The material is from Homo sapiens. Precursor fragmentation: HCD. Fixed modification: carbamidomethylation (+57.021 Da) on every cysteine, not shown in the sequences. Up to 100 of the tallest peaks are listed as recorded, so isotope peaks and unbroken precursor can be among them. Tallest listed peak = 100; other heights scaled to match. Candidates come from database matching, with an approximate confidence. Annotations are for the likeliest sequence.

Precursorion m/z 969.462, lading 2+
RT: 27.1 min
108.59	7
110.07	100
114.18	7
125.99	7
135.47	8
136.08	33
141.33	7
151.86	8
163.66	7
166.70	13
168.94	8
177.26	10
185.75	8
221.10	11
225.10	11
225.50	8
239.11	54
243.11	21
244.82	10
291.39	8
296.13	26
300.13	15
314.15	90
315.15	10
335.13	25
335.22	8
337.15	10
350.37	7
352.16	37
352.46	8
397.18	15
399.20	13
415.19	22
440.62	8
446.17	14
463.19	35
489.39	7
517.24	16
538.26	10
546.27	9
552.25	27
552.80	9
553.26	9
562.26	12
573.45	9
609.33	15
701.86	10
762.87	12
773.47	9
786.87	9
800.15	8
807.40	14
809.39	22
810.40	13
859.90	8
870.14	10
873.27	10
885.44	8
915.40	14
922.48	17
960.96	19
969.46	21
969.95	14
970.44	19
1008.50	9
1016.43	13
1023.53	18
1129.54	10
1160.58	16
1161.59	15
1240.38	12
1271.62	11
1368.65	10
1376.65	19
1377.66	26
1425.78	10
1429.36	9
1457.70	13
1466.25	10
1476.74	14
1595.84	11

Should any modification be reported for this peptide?
No, none.

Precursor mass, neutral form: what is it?
Taking the proton mass 1.00728 off the m/z and then multiplying by 2 gives 1936.909 Da.

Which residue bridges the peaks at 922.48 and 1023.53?
With a residue mass of 101.05, threonine (T) matches the gap of 101.05.

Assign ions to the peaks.
314.15 is y3 | 415.19 is y4 | 552.25 is y5 | 809.39 is y8 | 922.48 is y9 | 1023.53 is y10 | 1160.58 is y11 | 1376.65 is y13 | 335.13 is b3 | 463.19 is b4 | 562.26 is b5 | 915.40 is b8 | 1016.43 is b9 | 296.13 is y3-18 | 397.18 is y4-18 | 1271.62 is y12-18 | 1457.70 is y14-18 | 446.17 is b4-17 | 1368.65 is b13-18 | 969.46 is parent^2 | 221.10 is int HT-18 | 225.10 is int HS | 239.11 is int HT | 243.11 is int NQ | 300.13 is int GNQ | 399.20 is int GNQV | 110.07 is immonium H | 136.08 is immonium Y | 315.15 is y3 isotope | 810.40 is y8 isotope | 969.95 is parent^2 isotope | 1161.59 is y11 isotope | 1377.66 is y13 isotope

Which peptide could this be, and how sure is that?
YGNQVSEHTLGTVHTHSA
Probability correct: 0.99
Could also be: none in contention

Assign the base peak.
The signal at m/z 110.07 corresponds to immonium H, namely the immonium ion of histidine.

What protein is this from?
Amine oxidase [copper-containing] 3 (AOC3, Q16853), residues 507 to 524.